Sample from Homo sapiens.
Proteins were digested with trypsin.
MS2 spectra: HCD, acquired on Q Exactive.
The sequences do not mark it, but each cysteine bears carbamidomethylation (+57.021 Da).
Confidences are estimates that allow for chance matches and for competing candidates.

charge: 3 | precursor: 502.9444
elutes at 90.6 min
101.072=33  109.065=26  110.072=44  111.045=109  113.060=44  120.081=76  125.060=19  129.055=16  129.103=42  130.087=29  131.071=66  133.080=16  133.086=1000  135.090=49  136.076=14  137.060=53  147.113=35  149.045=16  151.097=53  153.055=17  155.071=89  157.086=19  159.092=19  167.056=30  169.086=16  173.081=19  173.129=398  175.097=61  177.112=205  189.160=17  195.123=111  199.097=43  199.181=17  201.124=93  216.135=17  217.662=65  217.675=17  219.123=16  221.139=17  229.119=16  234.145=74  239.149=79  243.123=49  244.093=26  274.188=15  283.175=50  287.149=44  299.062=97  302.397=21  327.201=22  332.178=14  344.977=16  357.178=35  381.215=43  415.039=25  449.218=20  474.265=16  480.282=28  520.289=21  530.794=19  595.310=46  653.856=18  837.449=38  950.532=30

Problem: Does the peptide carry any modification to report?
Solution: Yes, specifically a diglycine remnant of ubiquitin on K7.

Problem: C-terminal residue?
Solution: Lysine, symbol K.

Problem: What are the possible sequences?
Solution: SLLDQLK[GG]DVFSK
Confidence: confident

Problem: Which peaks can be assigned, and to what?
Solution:
m/z 173.129: a2
m/z 201.124: b2
m/z 120.081: Imm-F
m/z 234.145: y2
m/z 595.310: y5
m/z 381.215: y3
m/z 129.103: y1-H2O
m/z 837.449: y6
m/z 147.113: y1
m/z 357.178: internal-LDQ
m/z 101.072: Imm-Q
m/z 950.532: y7
m/z 130.087: y1-NH3
m/z 480.282: y4
m/z 530.794: y8-H2O 2+
m/z 653.856: y10 2+
m/z 216.135: y2-H2O